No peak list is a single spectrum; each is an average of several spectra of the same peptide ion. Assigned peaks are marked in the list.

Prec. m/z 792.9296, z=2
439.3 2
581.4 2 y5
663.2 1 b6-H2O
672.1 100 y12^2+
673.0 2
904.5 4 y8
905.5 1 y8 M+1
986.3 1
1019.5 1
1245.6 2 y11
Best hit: ELPPEDPLLSAYIK
Confidence in the match: fairly high, 90%
Elemental formula: C74H117N15O23
Explained intensity: 94%
Order not shown by the fragments: E1-L2, P4-D6, P7-L9, S10-K14

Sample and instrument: organism=Gallus gallus. Peptides were fragmented with CID. The fragment scans are low resolution (about ±0.5 m/z).